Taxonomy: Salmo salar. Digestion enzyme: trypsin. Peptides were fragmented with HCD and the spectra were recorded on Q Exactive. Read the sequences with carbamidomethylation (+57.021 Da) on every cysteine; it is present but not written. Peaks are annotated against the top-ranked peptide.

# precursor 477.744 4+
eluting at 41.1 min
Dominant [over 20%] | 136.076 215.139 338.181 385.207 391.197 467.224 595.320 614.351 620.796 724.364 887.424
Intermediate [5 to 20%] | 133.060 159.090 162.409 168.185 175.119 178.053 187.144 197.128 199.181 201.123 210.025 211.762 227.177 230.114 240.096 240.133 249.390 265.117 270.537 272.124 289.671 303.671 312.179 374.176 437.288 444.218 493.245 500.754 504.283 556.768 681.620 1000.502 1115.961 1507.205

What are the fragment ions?
136.076: Y immonium, 175.119: y1, 338.181: y2, 391.197: b3, 444.218: y6++, 467.224: y3, 500.754: y7++, 504.283: b4, 556.768: y8-NH3++, 595.320: y4, 620.796: y9-NH3++, 724.364: y5, 887.424: y6, 1000.502: y7

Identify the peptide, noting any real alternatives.
FKDIFQEIYEKEYR (confident)

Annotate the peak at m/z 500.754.
m/z 500.754 is labelled y7++, which refers to the last 7 residues (IYEKEYR), charge 2+.

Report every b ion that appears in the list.
b3 and b4.

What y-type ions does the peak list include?
y1, y2, y3, y4, y5, y6 and y7.